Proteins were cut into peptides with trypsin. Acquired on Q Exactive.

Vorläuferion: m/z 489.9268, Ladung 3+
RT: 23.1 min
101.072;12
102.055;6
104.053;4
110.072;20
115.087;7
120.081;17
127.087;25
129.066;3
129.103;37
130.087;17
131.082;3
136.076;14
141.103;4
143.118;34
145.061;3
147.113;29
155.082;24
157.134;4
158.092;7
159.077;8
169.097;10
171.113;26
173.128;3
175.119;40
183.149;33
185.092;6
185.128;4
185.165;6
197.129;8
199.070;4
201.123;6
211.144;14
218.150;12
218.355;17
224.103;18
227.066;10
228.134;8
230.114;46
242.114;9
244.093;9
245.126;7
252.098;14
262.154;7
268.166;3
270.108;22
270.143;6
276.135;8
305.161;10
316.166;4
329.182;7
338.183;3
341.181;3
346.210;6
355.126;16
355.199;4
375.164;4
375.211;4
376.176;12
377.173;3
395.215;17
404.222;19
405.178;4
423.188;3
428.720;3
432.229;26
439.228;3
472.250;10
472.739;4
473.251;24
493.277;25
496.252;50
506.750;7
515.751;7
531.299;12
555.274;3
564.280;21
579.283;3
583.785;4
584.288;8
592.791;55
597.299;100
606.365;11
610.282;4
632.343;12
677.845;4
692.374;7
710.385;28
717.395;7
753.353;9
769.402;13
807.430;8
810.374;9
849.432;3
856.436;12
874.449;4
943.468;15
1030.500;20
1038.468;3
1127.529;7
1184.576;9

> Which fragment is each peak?
| m/z | ion |
|---|---|
| 147.11 | y1 |
| 375.21 | y3 |
| 432.23 | y4 |
| 531.30 | y5 |
| 632.34 | y6 |
| 769.40 | y7 |
| 856.44 | y8 |
| 428.72 | y8^2+ |
| 943.47 | y9 |
| 1030.50 | y10 |
| 515.75 | y10^2+ |
| 564.28 | y11^2+ |
| 1184.58 | y12 |
| 592.79 | y12^2+ |
| 677.85 | y14^2+ |
| 171.11 | b2 |
| 129.10 | y1-18 |
| 130.09 | y1-17 |
| 506.75 | y10-18^2+ |
| 555.27 | y11-18^2+ |
| 583.79 | y12-18^2+ |
| 143.12 | a2 |
| 224.10 | GPS-18 internal |
| 228.13 | GIG internal |
| 242.11 | GPS internal |
| 268.17 | IGP internal |
| 338.18 | HTV internal |
| 355.20 | IGPS internal |
| 104.05 | immonium M |
| 110.07 | immonium H |

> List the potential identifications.
IGIGPSSSHTVGPMK
How sure: 0.99
Next best: none in contention

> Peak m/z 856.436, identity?
Ion y8 is the peak at m/z 856.436: the last 8 residues (SHTVGPMK), charge 1+.

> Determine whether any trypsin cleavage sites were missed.
No missed sites.

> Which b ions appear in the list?
b2.

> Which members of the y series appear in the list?
y1, y3, y4, y5, y6, y7, y8, y9, y10, y11, y12 and y14.